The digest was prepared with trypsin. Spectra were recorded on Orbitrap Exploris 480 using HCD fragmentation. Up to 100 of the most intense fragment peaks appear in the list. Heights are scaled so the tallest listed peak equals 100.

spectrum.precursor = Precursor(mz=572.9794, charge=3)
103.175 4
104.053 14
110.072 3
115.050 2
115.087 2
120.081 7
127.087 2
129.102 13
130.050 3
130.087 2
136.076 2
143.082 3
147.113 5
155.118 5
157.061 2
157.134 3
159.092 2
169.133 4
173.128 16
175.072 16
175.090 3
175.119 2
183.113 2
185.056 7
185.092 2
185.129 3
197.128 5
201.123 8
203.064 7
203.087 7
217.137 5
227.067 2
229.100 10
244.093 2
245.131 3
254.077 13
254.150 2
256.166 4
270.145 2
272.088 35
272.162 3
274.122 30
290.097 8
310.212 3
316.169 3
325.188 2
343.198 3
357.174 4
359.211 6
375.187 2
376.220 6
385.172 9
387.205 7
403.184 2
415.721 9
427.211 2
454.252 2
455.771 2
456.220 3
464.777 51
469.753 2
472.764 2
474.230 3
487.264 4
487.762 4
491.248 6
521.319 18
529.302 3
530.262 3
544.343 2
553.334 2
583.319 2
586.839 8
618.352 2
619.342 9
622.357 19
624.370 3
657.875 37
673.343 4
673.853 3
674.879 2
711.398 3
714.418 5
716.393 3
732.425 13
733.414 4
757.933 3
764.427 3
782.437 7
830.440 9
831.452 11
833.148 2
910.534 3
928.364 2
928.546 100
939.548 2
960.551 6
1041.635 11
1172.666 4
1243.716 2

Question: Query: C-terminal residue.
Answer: Lysine, symbol K.

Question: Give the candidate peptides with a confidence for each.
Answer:
#1 DSSIAAMLPVLKDASAK (prob. 99%)

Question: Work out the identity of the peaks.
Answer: {"147.113": "y1", "376.220": "y4", "491.248": "y5", "619.342": "y6", "732.425": "y7", "928.546": "y9", "464.777": "y9++", "1041.635": "y10", "521.319": "y10++", "1172.666": "y11", "586.839": "y11++", "1243.716": "y12", "622.357": "y12++", "657.875": "y13++", "714.418": "y14++", "757.933": "y15++", "203.064": "b2", "290.097": "b3", "403.184": "b4", "129.102": "y1-H2O", "130.087": "y1-NH3", "201.123": "y2-NH3", "910.534": "y9-H2O", "455.771": "y9-H2O++", "185.056": "b2-H2O", "272.088": "b3-H2O", "385.172": "b4-H2O", "175.072": "a2", "375.187": "a4", "115.087": "AA-CO internal", "143.082": "AA internal", "157.134": "IA-CO internal", "169.133": "PV-CO internal", "175.090": "AM-CO internal", "185.129": "IA internal", "197.128": "PV internal", "203.087": "AM internal", "217.137": "ML-CO internal", "245.131": "ML internal", "254.150": "SIA-H2O internal", "256.166": "IAA internal", "272.162": "SIA internal", "274.122": "AAM internal", "310.212": "LPV internal", "316.169": "AML internal", "343.198": "SIAA internal", "387.205": "IAAM internal", "553.334": "PVLKD internal", "624.370": "PVLKDA internal", "104.053": "immonium M"}

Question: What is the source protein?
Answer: Carboxyl-terminal protease (Amuc_1631, B2UM07), residues 595 to 611.

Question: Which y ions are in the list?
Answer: y1, y4, y5, y6, y7, y9, y10, y11, y12, y13, y14 and y15.

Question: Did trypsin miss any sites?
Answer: 1 missed, following K12.